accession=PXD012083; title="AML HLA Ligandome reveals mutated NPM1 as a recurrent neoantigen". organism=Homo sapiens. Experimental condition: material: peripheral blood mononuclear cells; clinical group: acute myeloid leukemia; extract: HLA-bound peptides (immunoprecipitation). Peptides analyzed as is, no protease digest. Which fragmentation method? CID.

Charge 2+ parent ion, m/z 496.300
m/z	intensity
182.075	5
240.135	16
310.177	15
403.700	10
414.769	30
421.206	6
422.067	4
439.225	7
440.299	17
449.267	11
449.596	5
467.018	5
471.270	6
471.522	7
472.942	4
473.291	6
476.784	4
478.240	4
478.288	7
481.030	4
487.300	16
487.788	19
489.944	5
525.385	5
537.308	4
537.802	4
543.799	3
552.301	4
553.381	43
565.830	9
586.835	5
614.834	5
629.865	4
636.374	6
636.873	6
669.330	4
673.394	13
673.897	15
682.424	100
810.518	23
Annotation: y2+ at 310.177, y3-H2O+ at 421.206, y3+ at 439.225, b4+ at 440.299, precursor-H2O++ at 487.300, precursor-NH3++ at 487.788, a5+ at 525.385, y4+ at 552.301, b5+ at 553.381, b6+ at 682.424, b7+ at 810.518
Proposed peptides:
1. ARVIIEKY	very strong
PTMs: none
Elemental formula: C46H78N12O12
Bond coverage: 4 of 7
Protein match: Small ribosomal subunit protein eS17 (RPS17, P08708)
Organism: Homo sapiens
Observed mass: 990.585 Da
Order not fixed by the main ion series: A1-I4